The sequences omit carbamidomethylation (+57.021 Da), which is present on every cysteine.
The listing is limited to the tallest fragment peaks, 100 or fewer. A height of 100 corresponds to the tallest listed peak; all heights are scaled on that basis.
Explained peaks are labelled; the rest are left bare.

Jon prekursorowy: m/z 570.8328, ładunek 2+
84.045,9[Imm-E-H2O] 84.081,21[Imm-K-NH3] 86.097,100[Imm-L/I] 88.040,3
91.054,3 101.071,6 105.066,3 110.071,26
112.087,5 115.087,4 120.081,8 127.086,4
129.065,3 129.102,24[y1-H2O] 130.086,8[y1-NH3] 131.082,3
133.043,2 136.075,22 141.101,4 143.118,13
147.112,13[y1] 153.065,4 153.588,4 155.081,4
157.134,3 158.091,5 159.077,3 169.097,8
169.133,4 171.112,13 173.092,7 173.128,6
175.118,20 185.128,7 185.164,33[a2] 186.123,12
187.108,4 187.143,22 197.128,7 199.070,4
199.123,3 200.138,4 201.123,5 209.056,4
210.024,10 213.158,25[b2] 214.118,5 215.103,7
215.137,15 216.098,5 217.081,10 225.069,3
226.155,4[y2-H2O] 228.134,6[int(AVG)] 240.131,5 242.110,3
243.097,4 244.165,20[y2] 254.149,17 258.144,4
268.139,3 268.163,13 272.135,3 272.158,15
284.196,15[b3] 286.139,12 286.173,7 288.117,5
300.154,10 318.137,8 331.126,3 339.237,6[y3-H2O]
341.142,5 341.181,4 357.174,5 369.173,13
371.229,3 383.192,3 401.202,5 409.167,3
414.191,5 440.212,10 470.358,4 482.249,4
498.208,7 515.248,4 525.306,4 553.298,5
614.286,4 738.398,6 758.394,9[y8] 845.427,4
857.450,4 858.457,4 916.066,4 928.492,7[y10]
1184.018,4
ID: IVAVGSGEALPK
Conf.: 90%
Theoretical neutral mass: 1139.6550 Da
Mass error: -3.5 ppm
Protein match: Putative Peptidase M16 (NITMOv2_4602, A0A0K2GJE6)
Position in protein: 464-475

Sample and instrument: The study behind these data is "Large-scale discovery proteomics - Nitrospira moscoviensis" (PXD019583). This sample is of Nitrospira moscoviensis origin. Proteolytic enzyme: trypsin. Spectra from Q Exactive.